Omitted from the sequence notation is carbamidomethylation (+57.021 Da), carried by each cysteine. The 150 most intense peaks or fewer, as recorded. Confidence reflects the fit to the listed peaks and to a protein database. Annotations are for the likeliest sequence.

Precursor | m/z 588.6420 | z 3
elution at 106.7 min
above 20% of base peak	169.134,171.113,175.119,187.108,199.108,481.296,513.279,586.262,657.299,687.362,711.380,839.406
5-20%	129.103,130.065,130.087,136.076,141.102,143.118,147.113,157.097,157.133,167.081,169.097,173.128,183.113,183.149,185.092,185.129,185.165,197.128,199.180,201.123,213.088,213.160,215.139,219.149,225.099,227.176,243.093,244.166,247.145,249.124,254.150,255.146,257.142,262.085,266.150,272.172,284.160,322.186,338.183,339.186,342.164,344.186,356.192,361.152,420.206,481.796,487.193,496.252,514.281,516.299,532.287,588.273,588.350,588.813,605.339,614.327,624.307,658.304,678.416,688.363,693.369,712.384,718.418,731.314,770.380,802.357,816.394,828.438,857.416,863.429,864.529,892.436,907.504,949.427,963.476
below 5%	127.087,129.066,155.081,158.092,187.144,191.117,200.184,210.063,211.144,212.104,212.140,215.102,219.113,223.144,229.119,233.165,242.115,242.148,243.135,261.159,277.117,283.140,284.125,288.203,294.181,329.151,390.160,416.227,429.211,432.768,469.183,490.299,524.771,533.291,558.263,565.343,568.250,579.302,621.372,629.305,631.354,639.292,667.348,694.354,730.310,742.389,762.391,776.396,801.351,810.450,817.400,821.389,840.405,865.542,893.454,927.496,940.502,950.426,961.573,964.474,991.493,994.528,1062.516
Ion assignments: 175.119 -> y1 +R, 272.172 -> y2 +P, 416.227 -> y4 +GS, 513.279 -> y5 +P, 257.142 -> y5++, 614.327 -> y6 +T, 711.380 -> y7 +P, 356.192 -> y7++, 810.450 -> y8 +V, 907.504 -> y9 +P, 994.528 -> y10 +S, 225.099 -> b2 +HS, 487.193 -> b4 +FD, 586.262 -> b5 +V, 657.299 -> b6 +A, 329.151 -> b6++, 770.380 -> b7 +L, 857.416 -> b8 +S, 429.211 -> b8++, 158.092 -> y1-NH3, 255.146 -> y2-NH3, 496.252 -> y5-NH3, 693.369 -> y7-H2O, 694.354 -> y7-NH3, 469.183 -> b4-H2O, 568.250 -> b5-H2O, 639.292 -> b6-H2O, 839.406 -> b8-H2O, 420.206 -> b8-H2O++, 629.305 -> a6, 742.389 -> a7, 242.115 -> PGS internal, 266.150 -> SPV-H2O internal, 284.160 -> SPV internal, 294.181 -> PVP internal, 514.281 -> y5 13C, 658.304 -> b6 13C, 712.384 -> y7 13C, 840.405 -> b8-H2O 13C
Ranked matches:
1. HSFDVALSPVPTPGSPR (99%)
Chemical formula: C79H122N22O24; Theoretical neutral mass: 1762.9002 Da; Error: +2.2 ppm; Explained intensity: 36%; Backbone bonds with an ion: 13 of 16; Source protein: Mannosyl-oligosaccharide glucosidase (mogs-1, Q19426); Order taken from the database: H1-S2, F3-D4, G14-S15

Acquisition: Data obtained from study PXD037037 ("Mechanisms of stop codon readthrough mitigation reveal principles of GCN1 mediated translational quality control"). Organisms in this study: Caenorhabditis elegans and Homo sapiens. The digesting enzyme was trypsin. The mass spectrometer used was Q Exactive HF, with HCD as the fragmentation method.